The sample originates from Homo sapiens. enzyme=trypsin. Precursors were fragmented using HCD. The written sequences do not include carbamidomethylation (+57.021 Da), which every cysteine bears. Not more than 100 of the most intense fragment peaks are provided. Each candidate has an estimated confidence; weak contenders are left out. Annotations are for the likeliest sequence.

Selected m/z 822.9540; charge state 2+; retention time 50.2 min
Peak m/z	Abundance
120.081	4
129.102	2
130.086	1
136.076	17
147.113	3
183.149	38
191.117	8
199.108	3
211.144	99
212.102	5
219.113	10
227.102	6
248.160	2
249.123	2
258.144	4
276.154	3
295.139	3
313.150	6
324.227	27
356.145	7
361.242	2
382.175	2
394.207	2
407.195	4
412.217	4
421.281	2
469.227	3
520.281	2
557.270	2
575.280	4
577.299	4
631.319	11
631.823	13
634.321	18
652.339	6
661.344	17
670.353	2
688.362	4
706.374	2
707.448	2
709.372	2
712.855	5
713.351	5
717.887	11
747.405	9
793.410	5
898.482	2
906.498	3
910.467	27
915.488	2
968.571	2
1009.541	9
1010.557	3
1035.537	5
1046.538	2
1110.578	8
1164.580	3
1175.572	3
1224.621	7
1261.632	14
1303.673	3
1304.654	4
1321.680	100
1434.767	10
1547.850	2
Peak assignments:
- 147.113: y1+ +K
- 276.154: y2+ +E
- 407.195: y3+ +M
- 520.281: y4+ +L
- 577.299: y5+ +G
- 634.321: y6+ +G
- 747.405: y7+ +I
- 910.467: y8+ +Y
- 1009.541: y9+ +V
- 1110.578: y10+ +T
- 1224.621: y11+ +N
- 1321.680: y12+ +P
- 661.344: y12++
- 1434.767: y13+ +L
- 717.887: y13++
- 1547.850: y14+ +L
- 211.144: b2+ +PL
- 324.227: b3+ +L
- 421.281: b4+ +P
- 129.102: y1-H2O+
- 130.086: y1-NH3+
- 258.144: y2-H2O+
- 1303.673: y12-H2O+
- 1304.654: y12-NH3+
- 652.339: y12-H2O++
- 709.372: y13-NH3++
- 183.149: a2+
- 212.102: int(PN)
- 295.139: int(PNT-H2O)
- 313.150: int(PNT)
- 412.217: int(PNTV)
- 575.280: int(PNTVY)
- 688.362: int(PNTVYI)
- 136.076: immonium Y
Suggested sequence: PLLPNTVYIGGLMEK (confident)
Elemental formula: C76H125N17O21S; Explained intensity: 77%; Bonds covered: 14 of 14; Species: Homo sapiens; Measured neutral mass: 1643.893 Da; Order taken from the database: none